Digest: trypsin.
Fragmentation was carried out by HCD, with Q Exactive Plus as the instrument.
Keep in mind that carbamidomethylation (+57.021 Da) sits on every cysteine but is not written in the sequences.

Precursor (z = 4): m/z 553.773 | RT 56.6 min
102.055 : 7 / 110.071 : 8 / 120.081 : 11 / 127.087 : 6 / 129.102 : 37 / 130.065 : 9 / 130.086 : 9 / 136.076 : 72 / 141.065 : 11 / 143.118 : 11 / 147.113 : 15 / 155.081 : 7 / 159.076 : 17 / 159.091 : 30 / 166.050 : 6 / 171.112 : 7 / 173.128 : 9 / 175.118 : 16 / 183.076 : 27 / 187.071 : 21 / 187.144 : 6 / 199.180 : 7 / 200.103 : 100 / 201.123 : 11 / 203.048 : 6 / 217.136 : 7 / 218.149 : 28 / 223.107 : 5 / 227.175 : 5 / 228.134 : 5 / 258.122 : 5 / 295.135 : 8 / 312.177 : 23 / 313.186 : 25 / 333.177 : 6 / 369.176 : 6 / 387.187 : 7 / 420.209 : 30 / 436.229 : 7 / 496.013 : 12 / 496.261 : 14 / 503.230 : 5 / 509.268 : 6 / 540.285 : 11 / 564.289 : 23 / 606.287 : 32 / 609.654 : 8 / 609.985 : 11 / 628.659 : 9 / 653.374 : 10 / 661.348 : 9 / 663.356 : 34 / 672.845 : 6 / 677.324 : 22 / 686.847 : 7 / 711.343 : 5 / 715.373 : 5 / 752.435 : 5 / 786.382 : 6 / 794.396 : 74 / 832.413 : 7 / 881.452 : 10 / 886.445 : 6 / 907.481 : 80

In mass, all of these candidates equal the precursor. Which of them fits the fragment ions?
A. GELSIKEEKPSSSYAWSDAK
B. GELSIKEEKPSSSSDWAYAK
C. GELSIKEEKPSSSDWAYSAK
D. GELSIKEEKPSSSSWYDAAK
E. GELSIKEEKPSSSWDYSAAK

Option A. b and y ions matched: 10 for A, 6 for B, 6 for C, 6 for D and 6 for E.

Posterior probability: 0.99
Annotation:
| m/z | ion |
|---|---|
| 102.055 | imm E |
| 129.102 | y(1)-H2O |
| 130.086 | y(1)-NH3 |
| 136.076 | imm Y |
| 147.113 | y(1) |
| 159.076 | a(2) |
| 159.091 | imm W |
| 187.071 | b(2) |
| 201.123 | y(2)-NH3 |
| 218.149 | y(2) |
| 295.135 | y(5)-NH3^2 |
| 313.186 | KPS internal |
| 333.177 | y(3) |
| 369.176 | b(4)-H2O |
| 387.187 | b(4) |
| 420.209 | y(4) |
| 606.287 | y(5) |
| 677.324 | y(6) |
| 686.847 | b(13)^2 |
| 886.445 | b(8) |